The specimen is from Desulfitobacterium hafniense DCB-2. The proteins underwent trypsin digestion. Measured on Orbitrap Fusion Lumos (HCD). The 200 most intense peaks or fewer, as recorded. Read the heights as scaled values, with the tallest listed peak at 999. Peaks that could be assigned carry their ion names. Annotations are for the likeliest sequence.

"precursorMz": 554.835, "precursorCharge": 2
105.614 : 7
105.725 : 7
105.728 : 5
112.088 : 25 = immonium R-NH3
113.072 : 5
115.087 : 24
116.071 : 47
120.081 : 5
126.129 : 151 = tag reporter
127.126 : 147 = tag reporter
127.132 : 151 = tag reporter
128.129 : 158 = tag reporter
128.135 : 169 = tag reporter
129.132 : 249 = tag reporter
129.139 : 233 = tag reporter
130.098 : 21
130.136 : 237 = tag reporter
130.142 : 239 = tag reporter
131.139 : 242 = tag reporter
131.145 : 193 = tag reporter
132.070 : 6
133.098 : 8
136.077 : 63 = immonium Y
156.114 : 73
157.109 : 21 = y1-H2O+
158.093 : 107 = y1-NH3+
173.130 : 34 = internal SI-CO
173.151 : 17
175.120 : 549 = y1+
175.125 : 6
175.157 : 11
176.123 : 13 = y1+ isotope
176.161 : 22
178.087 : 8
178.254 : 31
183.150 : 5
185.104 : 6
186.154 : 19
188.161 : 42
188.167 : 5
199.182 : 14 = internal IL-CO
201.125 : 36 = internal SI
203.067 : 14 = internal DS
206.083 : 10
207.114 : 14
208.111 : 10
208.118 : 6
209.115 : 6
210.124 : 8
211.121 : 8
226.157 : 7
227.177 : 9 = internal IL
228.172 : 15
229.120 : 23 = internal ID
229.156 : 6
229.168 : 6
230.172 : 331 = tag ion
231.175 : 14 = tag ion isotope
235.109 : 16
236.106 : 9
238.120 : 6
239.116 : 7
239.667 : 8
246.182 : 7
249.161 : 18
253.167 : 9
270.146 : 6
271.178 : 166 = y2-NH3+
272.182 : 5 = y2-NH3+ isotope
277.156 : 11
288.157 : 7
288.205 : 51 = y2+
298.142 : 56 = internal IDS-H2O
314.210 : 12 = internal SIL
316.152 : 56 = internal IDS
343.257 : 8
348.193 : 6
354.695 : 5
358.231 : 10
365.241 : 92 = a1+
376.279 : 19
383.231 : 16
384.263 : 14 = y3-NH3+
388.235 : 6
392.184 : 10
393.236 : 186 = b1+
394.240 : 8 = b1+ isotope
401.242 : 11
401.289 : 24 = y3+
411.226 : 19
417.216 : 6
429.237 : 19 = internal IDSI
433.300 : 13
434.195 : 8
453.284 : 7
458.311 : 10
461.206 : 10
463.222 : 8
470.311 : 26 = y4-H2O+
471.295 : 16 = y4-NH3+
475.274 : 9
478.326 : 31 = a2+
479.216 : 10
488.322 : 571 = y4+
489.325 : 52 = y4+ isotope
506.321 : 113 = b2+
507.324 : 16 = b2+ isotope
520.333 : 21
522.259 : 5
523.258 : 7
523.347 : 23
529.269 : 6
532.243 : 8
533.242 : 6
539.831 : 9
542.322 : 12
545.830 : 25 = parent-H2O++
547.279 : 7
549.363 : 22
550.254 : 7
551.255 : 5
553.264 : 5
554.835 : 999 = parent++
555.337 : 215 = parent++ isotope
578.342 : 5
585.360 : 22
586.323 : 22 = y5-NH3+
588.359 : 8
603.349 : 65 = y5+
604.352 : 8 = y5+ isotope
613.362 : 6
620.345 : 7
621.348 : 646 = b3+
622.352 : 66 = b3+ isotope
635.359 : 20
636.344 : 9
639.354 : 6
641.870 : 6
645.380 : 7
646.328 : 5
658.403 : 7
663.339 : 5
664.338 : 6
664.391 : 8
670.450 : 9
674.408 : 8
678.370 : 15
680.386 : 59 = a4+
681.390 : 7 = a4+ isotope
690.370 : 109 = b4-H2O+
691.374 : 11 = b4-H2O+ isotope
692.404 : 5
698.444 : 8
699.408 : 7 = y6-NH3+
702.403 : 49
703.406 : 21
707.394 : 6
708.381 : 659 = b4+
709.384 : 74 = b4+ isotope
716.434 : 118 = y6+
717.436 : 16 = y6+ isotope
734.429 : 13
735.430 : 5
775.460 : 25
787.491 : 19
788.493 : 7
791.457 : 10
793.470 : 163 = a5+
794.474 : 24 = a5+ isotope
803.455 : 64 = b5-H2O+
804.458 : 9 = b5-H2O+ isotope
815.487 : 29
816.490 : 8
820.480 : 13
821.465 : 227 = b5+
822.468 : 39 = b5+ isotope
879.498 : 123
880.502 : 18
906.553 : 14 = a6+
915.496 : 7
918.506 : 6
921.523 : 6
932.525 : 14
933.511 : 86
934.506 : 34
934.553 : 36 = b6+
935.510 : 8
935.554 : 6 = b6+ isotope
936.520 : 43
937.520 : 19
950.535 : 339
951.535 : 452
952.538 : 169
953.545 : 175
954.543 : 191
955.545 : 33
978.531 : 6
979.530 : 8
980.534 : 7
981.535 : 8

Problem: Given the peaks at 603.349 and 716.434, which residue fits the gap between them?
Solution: The spacing comes out at 113.085. That corresponds to leucine or isoleucine (L/I), residue mass 113.084.

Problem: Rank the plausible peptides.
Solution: [TMT6plex]-YIDSILR [99%]